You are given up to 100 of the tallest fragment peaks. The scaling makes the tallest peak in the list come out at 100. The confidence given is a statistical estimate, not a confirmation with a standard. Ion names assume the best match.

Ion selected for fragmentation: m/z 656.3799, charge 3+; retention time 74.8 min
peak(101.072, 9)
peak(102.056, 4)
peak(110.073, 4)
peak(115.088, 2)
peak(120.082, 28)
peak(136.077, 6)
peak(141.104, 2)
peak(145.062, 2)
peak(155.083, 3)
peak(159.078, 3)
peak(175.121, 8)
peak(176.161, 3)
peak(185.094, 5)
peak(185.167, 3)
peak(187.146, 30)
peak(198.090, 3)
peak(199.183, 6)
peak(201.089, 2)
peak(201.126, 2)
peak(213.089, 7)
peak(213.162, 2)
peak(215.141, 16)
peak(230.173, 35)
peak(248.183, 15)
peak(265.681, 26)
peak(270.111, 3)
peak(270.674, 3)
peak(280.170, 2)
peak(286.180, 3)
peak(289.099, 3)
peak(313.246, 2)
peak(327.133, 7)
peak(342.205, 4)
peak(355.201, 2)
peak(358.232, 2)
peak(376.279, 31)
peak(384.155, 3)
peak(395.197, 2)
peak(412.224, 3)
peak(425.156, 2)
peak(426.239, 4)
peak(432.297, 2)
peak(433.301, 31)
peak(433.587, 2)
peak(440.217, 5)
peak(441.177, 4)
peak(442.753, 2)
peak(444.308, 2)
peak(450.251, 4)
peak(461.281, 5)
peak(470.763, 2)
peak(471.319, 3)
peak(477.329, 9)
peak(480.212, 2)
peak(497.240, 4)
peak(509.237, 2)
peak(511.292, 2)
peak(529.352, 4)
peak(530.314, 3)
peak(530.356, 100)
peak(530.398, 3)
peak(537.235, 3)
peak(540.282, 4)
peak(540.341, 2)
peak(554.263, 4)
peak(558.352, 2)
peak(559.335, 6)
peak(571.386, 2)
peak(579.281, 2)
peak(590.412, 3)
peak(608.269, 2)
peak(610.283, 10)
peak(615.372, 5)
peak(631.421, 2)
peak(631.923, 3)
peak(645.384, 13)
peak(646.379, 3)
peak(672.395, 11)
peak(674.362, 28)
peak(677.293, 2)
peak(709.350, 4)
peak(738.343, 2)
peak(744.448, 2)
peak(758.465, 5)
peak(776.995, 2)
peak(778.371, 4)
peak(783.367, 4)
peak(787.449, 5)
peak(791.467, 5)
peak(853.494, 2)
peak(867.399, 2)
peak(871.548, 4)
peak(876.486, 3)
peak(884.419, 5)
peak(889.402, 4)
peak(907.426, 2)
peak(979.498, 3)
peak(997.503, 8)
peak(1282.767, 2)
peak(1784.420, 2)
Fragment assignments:
  155.083 int. GP
  159.078 int. AS
  185.094 int. PD-28
  185.167 int. LV-28
  187.146 a2
  213.089 int. PD
  213.162 int. LV
  215.141 b2
  230.173 intact tag
  265.681 y3(2+)
  270.111 int. GPD
  286.180 b3
  327.133 int. PDN
  342.205 int. LLD
  355.201 b4-18
  376.279 y1
  384.155 int. GPDN
  426.239 b5-18
  433.301 y2
  440.217 int. PDNL
  530.356 y3
  540.282 b7-18
  645.384 y4
  758.465 y5
  867.399 b10-17
  871.548 y6
  884.419 b10
  979.498 b11-18
  997.503 b11
Best candidate: TLASAGGPDNLVLLDPGK(+229.16)
Posterior probability: 0.99
Modifications: a TMT 6/10/11-plex tag on K18; Monoisotopic mass: 1966.0938 Da; Precursor mass error: +12.2 ppm; Explained intensity: 55%; Backbone bonds with an ion: 10 of 17; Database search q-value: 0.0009; Precursor neutral mass: 1966.118 Da; Stretches of unproven order: T1-L2, S4-N10

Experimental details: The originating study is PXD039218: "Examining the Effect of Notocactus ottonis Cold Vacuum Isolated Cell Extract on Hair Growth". Recorded for this sample: organism: Mus musculus; material: skin; treatment: vehicle (propylene glycol, ethanol, water); time: 1 week; fraction: 4. The proteins underwent trypsin digestion. The instrument was Q Exactive, and the fragmentation method was HCD.